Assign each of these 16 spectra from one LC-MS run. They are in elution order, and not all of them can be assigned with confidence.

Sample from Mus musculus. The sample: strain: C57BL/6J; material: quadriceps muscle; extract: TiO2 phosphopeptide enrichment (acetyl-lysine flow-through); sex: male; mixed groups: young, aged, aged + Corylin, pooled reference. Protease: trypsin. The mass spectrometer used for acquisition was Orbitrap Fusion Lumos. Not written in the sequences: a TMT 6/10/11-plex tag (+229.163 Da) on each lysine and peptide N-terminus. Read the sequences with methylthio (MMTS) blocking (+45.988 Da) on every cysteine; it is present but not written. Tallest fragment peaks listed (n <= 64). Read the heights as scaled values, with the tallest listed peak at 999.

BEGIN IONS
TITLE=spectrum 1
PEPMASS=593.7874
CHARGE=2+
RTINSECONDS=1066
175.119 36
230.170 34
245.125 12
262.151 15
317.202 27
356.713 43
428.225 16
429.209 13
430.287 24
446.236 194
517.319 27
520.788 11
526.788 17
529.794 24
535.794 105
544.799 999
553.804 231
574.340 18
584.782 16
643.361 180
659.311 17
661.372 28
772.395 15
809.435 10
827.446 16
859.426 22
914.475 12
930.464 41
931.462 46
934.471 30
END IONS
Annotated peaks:
ion	m/z
y1 +R	175.119
y2 +S	262.151
y4 +PS	446.236
b1 +S	317.202
b2 +L	430.287
b3 +S	517.319
b4 +G	574.340
y2-NH3	245.125
y4-H2O	428.225
y4-NH3	429.209
y7-H3PO4	659.311
y8-H3PO4	772.395
b5-H3PO4	643.361
b7-H3PO4	827.446
b8-H3PO4	914.475
prec-H3PO4 2+	544.799
prec-H2O 2+	584.782
intact tag	230.170
Candidates:
1. SLSGS[Phospho]PSSR (confidence 98%)
Elemental formula: C42[13C]4H81N13[15N]O20P
Error: +0.7 ppm
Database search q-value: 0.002
Peptide ends: one end was not made by the enzyme

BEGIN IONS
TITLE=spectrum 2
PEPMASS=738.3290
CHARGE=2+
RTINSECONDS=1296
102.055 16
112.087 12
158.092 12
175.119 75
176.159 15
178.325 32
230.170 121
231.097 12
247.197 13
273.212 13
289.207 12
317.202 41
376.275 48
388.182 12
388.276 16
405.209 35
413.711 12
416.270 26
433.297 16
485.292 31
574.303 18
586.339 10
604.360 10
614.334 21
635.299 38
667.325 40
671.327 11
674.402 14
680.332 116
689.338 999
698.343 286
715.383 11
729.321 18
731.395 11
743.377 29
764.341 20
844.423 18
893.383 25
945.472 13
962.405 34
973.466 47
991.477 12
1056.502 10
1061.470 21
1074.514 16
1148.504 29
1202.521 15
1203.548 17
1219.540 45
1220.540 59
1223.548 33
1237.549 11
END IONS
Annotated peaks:
ion	m/z
y1 +R	175.119
y3 +TE	405.209
y5 +TE	635.299
y6 +E	764.341
y7 +Q[Deamidated]	893.383
b1 +S	317.202
b2 +V	416.270
y1-NH3	158.092
y3-NH3	388.182
y8-H3PO4	962.405
y9-H3PO4	1061.470
b3-H3PO4	485.292
b4-H3PO4	614.334
b5-H3PO4	743.377
b6-H3PO4	844.423
b7-H3PO4	973.466
b8-H3PO4	1074.514
b9-H3PO4	1203.548
a1	289.207
a2	388.276
prec-H3PO4 2+	689.338
prec-H2O 2+	729.321
internal ET	231.097
imm E	102.055
imm R-NH3	112.087
intact tag	230.170
Candidates:
1. SVS[Phospho]Q[Deamidated]ETETER (confidence 90%)
Elemental formula: C53[13C]4H96N14[15N]O28P
Error: +2.9 ppm

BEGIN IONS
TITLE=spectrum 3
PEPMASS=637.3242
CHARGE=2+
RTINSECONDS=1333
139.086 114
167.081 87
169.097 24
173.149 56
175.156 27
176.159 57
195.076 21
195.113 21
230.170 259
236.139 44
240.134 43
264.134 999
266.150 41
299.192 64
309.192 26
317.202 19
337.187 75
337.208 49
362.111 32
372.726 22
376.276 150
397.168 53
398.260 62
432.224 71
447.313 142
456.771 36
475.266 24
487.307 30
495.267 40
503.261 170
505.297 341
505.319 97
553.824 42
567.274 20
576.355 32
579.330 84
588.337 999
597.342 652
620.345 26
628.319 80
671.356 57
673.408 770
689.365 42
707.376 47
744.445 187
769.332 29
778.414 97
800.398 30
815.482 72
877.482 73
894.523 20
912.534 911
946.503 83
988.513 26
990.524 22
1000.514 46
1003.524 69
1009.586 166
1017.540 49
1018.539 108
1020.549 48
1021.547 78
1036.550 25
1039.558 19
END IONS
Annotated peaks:
ion	m/z
y1 +K	376.276
y2 +E	505.319
y3 +D	620.345
y4 +S	707.376
y5 +A	778.414
y6 +V	877.482
b1 +S[Phospho]	397.168
b3 +VA	567.274
b5 +SD	769.332
y2-H2O	487.307
y4-H2O	689.365
b2-H3PO4	398.260
b5-H3PO4	671.356
b6-H3PO4	800.398
prec-H3PO4 2+	588.337
prec-H2O 2+	628.319
intact tag	230.170
Candidates:
1. S[Phospho]VASDEK (confidence 95%)
Elemental formula: C45[13C]8H91N10[15N]2O21P
Error: -2.4 ppm
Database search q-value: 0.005

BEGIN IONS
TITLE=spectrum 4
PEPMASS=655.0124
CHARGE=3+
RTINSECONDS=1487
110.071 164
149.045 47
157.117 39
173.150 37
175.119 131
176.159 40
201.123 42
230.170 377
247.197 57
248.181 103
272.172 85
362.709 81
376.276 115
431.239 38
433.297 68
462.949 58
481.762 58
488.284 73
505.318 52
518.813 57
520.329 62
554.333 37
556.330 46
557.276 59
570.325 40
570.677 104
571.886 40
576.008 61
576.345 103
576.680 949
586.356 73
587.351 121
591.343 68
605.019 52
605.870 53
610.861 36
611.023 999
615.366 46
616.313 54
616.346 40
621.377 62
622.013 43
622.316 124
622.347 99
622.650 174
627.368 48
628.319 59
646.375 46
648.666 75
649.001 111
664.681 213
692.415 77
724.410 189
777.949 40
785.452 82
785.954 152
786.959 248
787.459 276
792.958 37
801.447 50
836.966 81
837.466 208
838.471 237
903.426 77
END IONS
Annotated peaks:
ion	m/z
y1 +R	175.119
y4 +ELA	488.284
y5 +V	587.351
y6 +H	724.410
y6 2+	362.709
y7 2+ +H	431.239
y8 2+ +T	481.762
b6	785.452
y5-NH3	570.325
y11-H2O 2+	616.313
imm H	110.071
intact tag	230.170
Candidates:
1. ARS[Dehydrated]TSATDTHHVELAR (confidence 20%)
2. ARSTS[Dehydrated]ATDTHHVELAR (confidence 20%)
3. ARSTSAT[Dehydrated]DTHHVELAR (confidence 15%)
4. ARST[Dehydrated]SATDTHHVELAR (confidence 10%)
The fragments leave the site open.

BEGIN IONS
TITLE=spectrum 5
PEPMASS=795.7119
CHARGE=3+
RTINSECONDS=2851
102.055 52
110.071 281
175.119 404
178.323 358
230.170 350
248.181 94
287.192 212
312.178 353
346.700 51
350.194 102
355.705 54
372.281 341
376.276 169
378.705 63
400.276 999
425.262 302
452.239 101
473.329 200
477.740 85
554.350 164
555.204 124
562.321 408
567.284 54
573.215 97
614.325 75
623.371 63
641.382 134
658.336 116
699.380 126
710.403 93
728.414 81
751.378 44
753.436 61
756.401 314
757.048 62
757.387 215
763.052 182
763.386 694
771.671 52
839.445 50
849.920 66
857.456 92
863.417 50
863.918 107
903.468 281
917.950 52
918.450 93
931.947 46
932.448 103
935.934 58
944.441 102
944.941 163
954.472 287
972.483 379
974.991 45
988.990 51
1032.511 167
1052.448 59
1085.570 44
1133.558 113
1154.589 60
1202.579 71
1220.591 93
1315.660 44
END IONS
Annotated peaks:
ion	m/z
y1 +R	175.119
y2 +H	312.178
y3 +I	425.262
y4 +H	562.321
y5 +H	699.380
y5 2+	350.194
y6 +G	756.401
y6 2+	378.705
y7 +F	903.468
y7 2+	452.239
y8 +E	1032.511
y9 +T	1133.558
y9 2+	567.284
b1 +G	287.192
b2 +I	400.276
b4 +PG	554.350
b5 +S	641.382
b6 +S	728.414
b7 +E	857.456
b8 +D	972.483
b9 +L	1085.570
y10-H3PO4	1202.579
y11-H3PO4	1315.660
y11-H3PO4 2+	658.336
y17-H3PO4 2+	944.441
b5-H2O	623.371
b6-H2O	710.403
b7-H2O	839.445
b8-H2O	954.472
b10-H3PO4	1154.589
b15-H3PO4 2+	863.417
b16-H3PO4 2+	931.947
a2	372.281
prec-H3PO4 3+	763.052
internal PGSSED	573.215
imm E	102.055
imm H	110.071
intact tag	230.170
y17-H3PO4 2+ M+1	944.941
Candidates:
1. GIPGSSEDLS[Phospho]TEFGHHIHR (confidence 98%)
Elemental formula: C97[13C]4H155N29[15N]O35P
Error: +1.1 ppm
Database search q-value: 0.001
Peptide ends: one end was not made by the enzyme

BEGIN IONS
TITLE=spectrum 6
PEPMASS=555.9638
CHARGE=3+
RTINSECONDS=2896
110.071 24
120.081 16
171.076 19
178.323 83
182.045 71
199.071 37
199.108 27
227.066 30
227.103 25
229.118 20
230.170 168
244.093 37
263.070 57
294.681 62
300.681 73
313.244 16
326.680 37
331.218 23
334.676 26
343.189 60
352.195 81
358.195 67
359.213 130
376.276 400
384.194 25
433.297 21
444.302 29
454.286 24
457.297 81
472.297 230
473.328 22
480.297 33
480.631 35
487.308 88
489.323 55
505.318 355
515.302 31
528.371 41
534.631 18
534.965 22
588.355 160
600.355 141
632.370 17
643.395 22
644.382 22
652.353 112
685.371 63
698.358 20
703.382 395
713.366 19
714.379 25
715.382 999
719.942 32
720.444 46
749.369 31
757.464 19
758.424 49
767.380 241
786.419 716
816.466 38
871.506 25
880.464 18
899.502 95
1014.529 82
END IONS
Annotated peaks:
ion	m/z
y1 +K	376.276
y2 +E	505.318
y3 +M[Oxidation]	652.353
y3 2+	326.680
y4 +D	767.380
y4 2+	384.194
y5 +I	880.464
b1 +Q[Deamidated]	359.213
b2 +I	472.297
b3 +Q	600.355
b4 +D	715.382
b5 +A	786.419
b6 +I	899.502
b7 +D	1014.529
y2-H2O	487.308
y3-CH4SO	588.355
y3-CH4SO 2+	294.681
y4-CH4SO	703.382
y4-H2O	749.369
y4-CH4SO 2+	352.195
y5-CH4SO	816.466
b2-H2O	454.286
b4-NH3	698.358
a1	331.218
a2	444.302
a5	758.424
a6	871.506
prec-CH4SO 3+	534.631
internal ID	229.118
internal QD	244.093
internal DM[Oxidation]	263.070
intact tag	230.170
prec-CH4SO 3+ M+1	534.965
Candidates:
1. Q[Deamidated]IQDAIDM[Oxidation]EK (confidence 99%)
Elemental formula: C65[13C]8H122N14[15N]2O25S
Error: -0.1 ppm
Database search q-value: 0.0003

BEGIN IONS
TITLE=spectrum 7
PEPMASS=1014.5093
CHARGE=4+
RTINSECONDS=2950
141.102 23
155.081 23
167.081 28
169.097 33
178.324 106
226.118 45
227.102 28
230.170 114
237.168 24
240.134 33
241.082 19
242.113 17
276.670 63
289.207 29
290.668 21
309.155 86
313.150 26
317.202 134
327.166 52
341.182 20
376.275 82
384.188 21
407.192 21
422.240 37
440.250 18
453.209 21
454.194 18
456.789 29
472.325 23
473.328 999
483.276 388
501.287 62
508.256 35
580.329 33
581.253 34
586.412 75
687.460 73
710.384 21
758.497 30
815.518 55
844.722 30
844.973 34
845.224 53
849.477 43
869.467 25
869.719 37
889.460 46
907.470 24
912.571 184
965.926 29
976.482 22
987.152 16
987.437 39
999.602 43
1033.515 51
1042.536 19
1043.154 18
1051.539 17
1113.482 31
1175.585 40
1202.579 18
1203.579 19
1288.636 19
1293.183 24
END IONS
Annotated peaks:
ion	m/z
y1 +K	376.275
y2 +P	473.328
y2 2+	237.168
y3 +I	586.412
y4 +T	687.460
y5 +A	758.497
y6 +G	815.518
y7 +P	912.571
y7 2+	456.789
y8 +S	999.602
y16 2+	869.467
b1 +S	317.202
b3 +PS[Phospho]	581.253
b7	987.437
b18 2+	1033.515
b3-H3PO4	483.276
b4-H3PO4	580.329
b7-H3PO4	889.460
b9-H2O	1113.482
a1	289.207
internal PA-CO	141.102
internal PG	155.081
internal PA	169.097
internal PGA	226.118
internal PE	227.102
internal PAA	240.134
internal GSP	242.113
internal GSPA	313.150
internal SPAA	327.166
internal PAAT	341.182
internal PASGA	384.188
internal PPPD	407.192
internal PGATI	440.250
internal PPDGS	454.194
intact tag	230.170
Candidates:
1. SPS[Phospho]PPPDGSPAATPEIRVNHEPEPASGASPGATIPK at M+1 (confidence 80%)

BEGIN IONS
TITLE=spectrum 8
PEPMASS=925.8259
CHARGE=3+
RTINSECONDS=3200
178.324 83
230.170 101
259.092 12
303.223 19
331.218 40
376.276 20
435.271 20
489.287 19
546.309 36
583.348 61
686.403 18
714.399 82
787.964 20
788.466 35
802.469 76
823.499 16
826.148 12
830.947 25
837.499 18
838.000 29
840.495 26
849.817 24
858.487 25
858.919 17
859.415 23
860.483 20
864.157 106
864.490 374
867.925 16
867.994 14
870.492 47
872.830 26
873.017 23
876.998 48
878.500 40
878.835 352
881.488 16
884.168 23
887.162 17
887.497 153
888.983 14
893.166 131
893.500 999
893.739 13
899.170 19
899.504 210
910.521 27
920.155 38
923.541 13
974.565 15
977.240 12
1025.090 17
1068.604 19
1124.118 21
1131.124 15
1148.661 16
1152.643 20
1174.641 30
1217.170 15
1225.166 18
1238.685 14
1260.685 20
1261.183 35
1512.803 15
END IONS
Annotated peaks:
ion	m/z
b1 +T	331.218
b3 +TG	489.287
b4 +G	546.309
b6 +PA	714.399
b8 +PV	910.521
b10 2+ +VR	583.348
b15 2+	787.964
b16 2+ +V	837.499
b17 2+ +A	873.017
b18 2+ +T	923.541
y16-H3PO4	1512.803
b10-NH3	1148.661
a1	303.223
a6	686.403
prec-H3PO4 3+	893.166
prec-NH3 3+	920.155
intact tag	230.170
b15 2+ M+1	788.466
b16 2+ M+1	838.000
Candidates:
1. TTGGPAPVVRPAIAGVATTTS[Phospho]LRADS (confidence 40%)
2. TTGGPAPVVRPAIAGVATT[Phospho]TSLRADS (confidence 25%)
3. TTGGPAPVVRPAIAGVATTT[Phospho]SLRADS (confidence 25%)
The fragments leave the site open.

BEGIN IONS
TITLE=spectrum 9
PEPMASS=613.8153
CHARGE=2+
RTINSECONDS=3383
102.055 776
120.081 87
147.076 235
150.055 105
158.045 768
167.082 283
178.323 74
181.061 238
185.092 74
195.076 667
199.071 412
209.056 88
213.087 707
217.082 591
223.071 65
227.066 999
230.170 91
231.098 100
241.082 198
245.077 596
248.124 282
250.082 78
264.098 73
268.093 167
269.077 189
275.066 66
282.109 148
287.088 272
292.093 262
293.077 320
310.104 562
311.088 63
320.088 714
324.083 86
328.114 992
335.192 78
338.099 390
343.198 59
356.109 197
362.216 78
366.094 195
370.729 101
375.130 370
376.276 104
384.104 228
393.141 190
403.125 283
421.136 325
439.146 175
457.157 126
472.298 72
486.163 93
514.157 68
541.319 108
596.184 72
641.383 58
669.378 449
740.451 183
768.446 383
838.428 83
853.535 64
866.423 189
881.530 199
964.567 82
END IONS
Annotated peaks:
ion	m/z
y1 +Q	147.076
y2 +T	248.124
b2 +EL	472.298
b5 +S[Phospho]QV	866.423
y2-NH3	231.098
y3-H2O	343.198
b3-H3PO4	541.319
b4-H3PO4	669.378
b5-H3PO4	768.446
b6-H3PO4	881.530
a5	838.428
imm E	102.055
intact tag	230.170
Candidates:
1. ELS[Phospho]QVLTQ (confidence 90%)
Elemental formula: C47[13C]4H89N11[15N]O20P
Error: +0.2 ppm
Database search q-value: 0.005
Peptide ends: one end was not made by the enzyme

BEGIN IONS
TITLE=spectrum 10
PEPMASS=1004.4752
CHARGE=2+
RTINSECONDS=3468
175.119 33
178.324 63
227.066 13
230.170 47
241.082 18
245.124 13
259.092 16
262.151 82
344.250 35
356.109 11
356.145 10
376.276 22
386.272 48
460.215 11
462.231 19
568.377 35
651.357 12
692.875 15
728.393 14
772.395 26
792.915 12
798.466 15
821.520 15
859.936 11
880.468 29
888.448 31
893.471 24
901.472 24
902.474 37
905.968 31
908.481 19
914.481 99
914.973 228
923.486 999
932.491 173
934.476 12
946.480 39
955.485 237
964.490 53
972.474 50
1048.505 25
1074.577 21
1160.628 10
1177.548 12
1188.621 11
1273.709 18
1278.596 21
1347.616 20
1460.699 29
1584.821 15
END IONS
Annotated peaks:
ion	m/z
y1 +R	175.119
y2 +S	262.151
y4 +AE	462.231
b1 +R	386.272
y2-NH3	245.124
y7-CH4SO	772.395
y9-CH4SO	1048.505
y10-CH4SO	1177.548
b3-H2O	568.377
b5-H3PO4	798.466
b7-H3PO4	1074.577
b8-H3PO4	1188.621
b9-H3PO4 2+	651.357
prec-H3PO4 2+	955.485
prec-CH4SO 2+	972.474
intact tag	230.170
Candidates:
1. RLST[Phospho]Q[Deamidated]FENLM[Oxidation]AESR (confidence 65%)

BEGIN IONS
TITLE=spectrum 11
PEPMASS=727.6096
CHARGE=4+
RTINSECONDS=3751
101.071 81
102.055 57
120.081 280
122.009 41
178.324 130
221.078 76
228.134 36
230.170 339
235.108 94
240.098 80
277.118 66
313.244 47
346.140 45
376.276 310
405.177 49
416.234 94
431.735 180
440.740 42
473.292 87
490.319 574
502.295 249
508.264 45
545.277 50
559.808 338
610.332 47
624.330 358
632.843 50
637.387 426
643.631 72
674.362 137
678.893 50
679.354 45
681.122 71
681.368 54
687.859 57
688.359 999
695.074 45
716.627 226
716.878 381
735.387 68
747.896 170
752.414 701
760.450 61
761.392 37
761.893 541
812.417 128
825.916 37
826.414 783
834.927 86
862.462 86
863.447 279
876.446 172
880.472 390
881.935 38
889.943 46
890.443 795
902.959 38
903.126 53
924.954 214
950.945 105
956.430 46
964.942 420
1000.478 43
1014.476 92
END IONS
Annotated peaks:
ion	m/z
y1 +K	376.276
y2 +N	490.319
y3 +F	637.387
y4 +N[Deamidated]	752.414
y5 +Q	880.472
y5 2+	440.740
b2 +AD	416.234
b3 +E	545.277
b5 2+ +TK	502.295
b6 2+ +D	559.808
b7 2+ +E	624.330
b8 2+ +Q	688.359
b9 2+ +F	761.893
b10 2+ +E	826.414
b11 2+ +Q	890.443
b12 2+ +C	964.942
b13 2+ +V	1014.476
y2-NH3	473.292
y4-NH3	735.387
y5-NH3	863.447
b8-H2O 2+	679.354
b11-NH3 2+	881.935
b12-NH3 2+	956.430
internal VQ	228.134
internal FE	277.118
internal EQF	405.177
imm Q	101.071
imm E	102.055
imm F	120.081
intact tag	230.170
Candidates:
1. ADETKDEQFEQCVQN[Deamidated]FNK (confidence 99%)
Elemental formula: C116[13C]12H198N27[15N]3O42S2
Error: +2.0 ppm
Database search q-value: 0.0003

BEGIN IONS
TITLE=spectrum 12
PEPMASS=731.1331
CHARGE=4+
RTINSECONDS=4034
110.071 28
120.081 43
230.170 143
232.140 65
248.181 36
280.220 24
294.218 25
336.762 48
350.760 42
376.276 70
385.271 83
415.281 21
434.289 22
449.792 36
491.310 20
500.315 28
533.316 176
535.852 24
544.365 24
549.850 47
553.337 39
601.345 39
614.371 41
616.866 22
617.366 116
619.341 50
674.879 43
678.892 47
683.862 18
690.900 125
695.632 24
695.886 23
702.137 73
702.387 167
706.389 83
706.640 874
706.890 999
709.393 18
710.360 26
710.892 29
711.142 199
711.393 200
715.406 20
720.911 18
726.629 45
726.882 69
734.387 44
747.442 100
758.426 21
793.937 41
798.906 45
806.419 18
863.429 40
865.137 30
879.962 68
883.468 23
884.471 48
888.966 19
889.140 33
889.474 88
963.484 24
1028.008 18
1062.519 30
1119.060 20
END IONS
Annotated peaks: none
Candidates: unassigned

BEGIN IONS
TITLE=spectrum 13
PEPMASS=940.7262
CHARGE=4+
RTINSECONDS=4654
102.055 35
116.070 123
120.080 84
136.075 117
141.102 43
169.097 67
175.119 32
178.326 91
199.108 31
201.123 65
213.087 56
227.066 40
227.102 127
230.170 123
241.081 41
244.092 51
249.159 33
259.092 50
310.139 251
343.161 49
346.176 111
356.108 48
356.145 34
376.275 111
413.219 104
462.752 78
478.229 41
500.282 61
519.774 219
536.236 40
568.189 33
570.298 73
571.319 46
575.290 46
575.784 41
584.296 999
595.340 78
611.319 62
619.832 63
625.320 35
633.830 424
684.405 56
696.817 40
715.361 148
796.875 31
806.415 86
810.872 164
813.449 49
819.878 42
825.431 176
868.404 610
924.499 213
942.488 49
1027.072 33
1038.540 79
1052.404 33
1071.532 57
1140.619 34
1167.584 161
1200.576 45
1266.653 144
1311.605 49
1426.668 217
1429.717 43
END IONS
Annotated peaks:
ion	m/z
y1 +P	116.070
y4 +RVE	500.282
y5 +A	571.319
y6 +I	684.405
y7 +E	813.449
y8 +E	942.488
y9 +E	1071.532
y10 +E	1200.576
y12 +PE	1426.668
y14 2+ +PD	819.878
y15 2+ +P	868.404
b3 +HLD	595.340
b5 +TE	825.431
b5 2+	413.219
b6 +V	924.499
b6 2+	462.752
b7 +N	1038.540
b7 2+	519.774
b8 +E	1167.584
b8 2+	584.296
b9 +V	1266.653
b9 2+	633.830
b10 +Y	1429.717
b10 2+	715.361
y2-H2O	227.102
y11-H2O	1311.605
y14-H2O 2+	810.872
b8-H2O 2+	575.290
b8-NH3 2+	575.784
b9-NH3 2+	625.320
b12-H2O 2+	806.415
internal PA-CO	141.102
internal PA	169.097
internal IS	201.123
internal PD	213.087
internal EE-H2O	241.081
internal NE	244.092
internal EE	259.092
internal PPD	310.139
internal EVN	343.161
internal PEE	356.145
internal PAPPD	478.229
internal PPDPE	536.236
imm E	102.055
imm Y	136.075
intact tag	230.170
Candidates:
1. HLDTEVNEVYISLLPAPPDPEEEEEIARVEP at M+1 (confidence 99%)
Elemental formula: C164[13C]4H261N38[15N]O58
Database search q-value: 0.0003

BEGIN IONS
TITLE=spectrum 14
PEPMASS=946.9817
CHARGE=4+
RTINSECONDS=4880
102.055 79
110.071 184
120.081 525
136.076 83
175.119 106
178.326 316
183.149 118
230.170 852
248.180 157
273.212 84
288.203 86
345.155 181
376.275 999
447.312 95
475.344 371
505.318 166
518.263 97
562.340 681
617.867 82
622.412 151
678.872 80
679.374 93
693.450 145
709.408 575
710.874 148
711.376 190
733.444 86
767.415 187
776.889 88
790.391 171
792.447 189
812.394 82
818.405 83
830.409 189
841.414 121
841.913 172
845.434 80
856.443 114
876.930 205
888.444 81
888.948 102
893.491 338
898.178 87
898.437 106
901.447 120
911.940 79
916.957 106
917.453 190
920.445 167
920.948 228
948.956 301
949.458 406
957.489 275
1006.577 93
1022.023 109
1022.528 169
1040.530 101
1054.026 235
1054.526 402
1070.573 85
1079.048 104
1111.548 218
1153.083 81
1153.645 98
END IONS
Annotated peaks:
ion	m/z
y1 +K	376.275
y2 +E	505.318
y3 +G	562.340
y4 +F	709.408
y5 +M[Oxidation]	856.443
y6 +T	957.489
y7 +L	1070.573
b5	830.409
b6 +A	901.447
b9 2+ +M[Dioxidation]MK	776.889
b10 2+ +E	841.414
b11 2+ +A	876.930
b12 2+ +S	920.445
b13 2+ +G	948.956
b15 2+ +PI	1054.026
y5-CH4SO	792.447
y6-CH4SO	893.491
y7-CH4SO	1006.577
y8-CH4SO	1153.645
b5-H2O	812.394
b12-NH3 2+	911.940
imm E	102.055
imm F	120.081
intact tag	230.170
b10 2+ M+1	841.913
b12 2+ M+1	920.948
b13 2+ M+1	949.458
b15 2+ M+1	1054.526
Candidates:
1. NEELDAM[Dioxidation]MKEASGPINFTVFLTM[Oxidation]FGEK (confidence 55%)
2. NEELDAMM[Dioxidation]KEASGPINFTVFLTM[Oxidation]FGEK (confidence 35%)
The fragments leave the site open.

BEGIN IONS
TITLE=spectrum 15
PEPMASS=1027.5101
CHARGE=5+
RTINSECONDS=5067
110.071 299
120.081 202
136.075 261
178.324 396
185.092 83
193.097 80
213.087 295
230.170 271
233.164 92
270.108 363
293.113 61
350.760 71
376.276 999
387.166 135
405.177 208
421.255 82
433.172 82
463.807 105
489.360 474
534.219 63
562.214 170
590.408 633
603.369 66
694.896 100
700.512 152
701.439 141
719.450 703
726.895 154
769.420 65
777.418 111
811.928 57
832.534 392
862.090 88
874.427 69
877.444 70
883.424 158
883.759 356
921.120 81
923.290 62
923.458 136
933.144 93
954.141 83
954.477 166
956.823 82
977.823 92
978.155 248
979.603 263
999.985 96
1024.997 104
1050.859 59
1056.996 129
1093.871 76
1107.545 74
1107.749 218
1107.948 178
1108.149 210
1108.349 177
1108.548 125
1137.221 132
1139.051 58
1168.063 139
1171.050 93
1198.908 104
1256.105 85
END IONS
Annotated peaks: none
Candidates: not identified

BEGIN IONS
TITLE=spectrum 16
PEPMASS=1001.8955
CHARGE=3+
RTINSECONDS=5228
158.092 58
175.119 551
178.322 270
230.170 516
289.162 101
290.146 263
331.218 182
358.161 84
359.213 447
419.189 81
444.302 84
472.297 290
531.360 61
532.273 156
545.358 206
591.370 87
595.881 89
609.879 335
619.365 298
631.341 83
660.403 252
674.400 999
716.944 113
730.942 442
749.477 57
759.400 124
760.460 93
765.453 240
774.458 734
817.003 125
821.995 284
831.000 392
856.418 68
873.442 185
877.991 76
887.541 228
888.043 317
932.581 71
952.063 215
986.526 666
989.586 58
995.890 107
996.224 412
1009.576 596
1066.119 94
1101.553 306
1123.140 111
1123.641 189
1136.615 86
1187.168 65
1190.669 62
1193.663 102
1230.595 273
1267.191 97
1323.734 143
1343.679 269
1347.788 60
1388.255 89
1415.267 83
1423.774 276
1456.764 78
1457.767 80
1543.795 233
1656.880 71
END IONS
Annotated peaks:
ion	m/z
y1 +R	175.119
y2 +N[Deamidated]	290.146
y3 +E	419.189
y4 +I	532.273
y5 +V	631.341
y6 +Q	759.400
y7 +N	873.442
y8 +L	986.526
y9 +D	1101.553
y10 +E	1230.595
y11 +L	1343.679
y12 +L	1456.764
y13 +S	1543.795
y14 +I	1656.880
y17 2+ +KEE	1136.615
b1 +E	359.213
b2 +L	472.297
b3 +F	619.365
b5 2+ +LK	545.358
b6 2+ +E	609.879
b7 +E	1347.788
b7 2+	674.400
b8 2+ +I	730.942
b9 2+ +S	774.458
b10 2+ +L	831.000
b11 2+ +L	887.541
b12 2+ +E	952.063
b13 2+ +D	1009.576
b14 2+ +L	1066.119
b15 2+ +N	1123.140
b16 2+ +Q	1187.168
y1-NH3	158.092
y7-NH3	856.418
b9-H2O 2+	765.453
b10-H2O 2+	821.995
a1	331.218
a2	444.302
a3	591.370
prec-H2O 3+	995.890
prec-NH3 3+	996.224
internal LED	358.161
intact tag	230.170
b11 2+ M+1	888.043
b15 2+ M+1	1123.641
y12 M+1	1457.767
Candidates:
1. ELFLKEEISLLEDLNQVIEN[Deamidated]R (confidence 99%)
Elemental formula: C129[13C]8H225N29[15N]2O43
Error: +2.2 ppm
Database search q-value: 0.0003